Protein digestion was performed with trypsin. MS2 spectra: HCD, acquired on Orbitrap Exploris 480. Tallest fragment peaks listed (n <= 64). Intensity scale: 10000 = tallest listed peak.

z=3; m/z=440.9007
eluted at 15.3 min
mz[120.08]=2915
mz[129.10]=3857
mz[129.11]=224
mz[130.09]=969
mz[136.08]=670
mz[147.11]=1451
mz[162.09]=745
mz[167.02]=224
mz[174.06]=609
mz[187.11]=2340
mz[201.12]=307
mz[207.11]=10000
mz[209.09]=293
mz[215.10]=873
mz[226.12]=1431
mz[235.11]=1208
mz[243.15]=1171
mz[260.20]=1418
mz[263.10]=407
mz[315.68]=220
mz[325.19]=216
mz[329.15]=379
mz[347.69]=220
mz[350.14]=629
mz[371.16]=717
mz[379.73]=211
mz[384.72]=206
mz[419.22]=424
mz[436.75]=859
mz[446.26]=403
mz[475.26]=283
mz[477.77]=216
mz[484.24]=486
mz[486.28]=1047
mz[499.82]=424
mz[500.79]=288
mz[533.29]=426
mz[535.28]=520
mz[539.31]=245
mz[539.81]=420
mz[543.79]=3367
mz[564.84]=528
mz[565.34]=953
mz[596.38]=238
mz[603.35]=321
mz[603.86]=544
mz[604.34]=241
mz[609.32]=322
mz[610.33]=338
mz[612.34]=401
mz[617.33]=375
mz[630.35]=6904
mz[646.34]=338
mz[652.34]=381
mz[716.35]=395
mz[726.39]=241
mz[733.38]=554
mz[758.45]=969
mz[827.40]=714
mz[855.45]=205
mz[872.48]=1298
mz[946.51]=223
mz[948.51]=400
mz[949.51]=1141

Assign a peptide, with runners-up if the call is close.
  SFDVNKPGSEIK (confidence 98%)

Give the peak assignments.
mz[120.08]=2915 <imm F>
mz[129.10]=3857 <y1-H2O>
mz[129.11]=224 <?>
mz[130.09]=969 <y1-NH3>
mz[136.08]=670 <?>
mz[147.11]=1451 <y1>
mz[162.09]=745 <?>
mz[167.02]=224 <?>
mz[174.06]=609 <?>
mz[187.11]=2340 <internal-DV-CO>
mz[201.12]=307 <?>
mz[207.11]=10000 <a2>
mz[209.09]=293 <?>
mz[215.10]=873 <internal-DV>
mz[226.12]=1431 <?>
mz[235.11]=1208 <b2>
mz[243.15]=1171 <internal-NK>
mz[260.20]=1418 <y2>
mz[263.10]=407 <internal-FD>
mz[315.68]=220 <y6^2+>
mz[325.19]=216 <?>
mz[329.15]=379 <internal-DVN>
mz[347.69]=220 <?>
mz[350.14]=629 <b3>
mz[371.16]=717 <internal-PGSE>
mz[379.73]=211 <y7^2+>
mz[384.72]=206 <?>
mz[419.22]=424 <?>
mz[436.75]=859 <y8^2+>
mz[446.26]=403 <?>
mz[475.26]=283 <?>
mz[477.77]=216 <y9-NH3^2+>
mz[484.24]=486 <?>
mz[486.28]=1047 <y9^2+>
mz[499.82]=424 <?>
mz[500.79]=288 <?>
mz[533.29]=426 <y5>
mz[535.28]=520 <y10-NH3^2+>
mz[539.31]=245 <?>
mz[539.81]=420 <?>
mz[543.79]=3367 <y10^2+>
mz[564.84]=528 <?>
mz[565.34]=953 <?>
mz[596.38]=238 <?>
mz[603.35]=321 <?>
mz[603.86]=544 <?>
mz[604.34]=241 <?>
mz[609.32]=322 <?>
mz[610.33]=338 <?>
mz[612.34]=401 <y6-H2O>
mz[617.33]=375 <y11^2+>
mz[630.35]=6904 <y6>
mz[646.34]=338 <?>
mz[652.34]=381 <?>
mz[716.35]=395 <?>
mz[726.39]=241 <?>
mz[733.38]=554 <?>
mz[758.45]=969 <y7>
mz[827.40]=714 <b8-H2O>
mz[855.45]=205 <y8-NH3>
mz[872.48]=1298 <y8>
mz[946.51]=223 <?>
mz[948.51]=400 <?>
mz[949.51]=1141 <?>
Probably mixed in: IKKPELYGEIK, charge 3, m/z 439.93; its peaks: 446.26 y4; 596.38 b5; 609.32 y5; 948.51 y8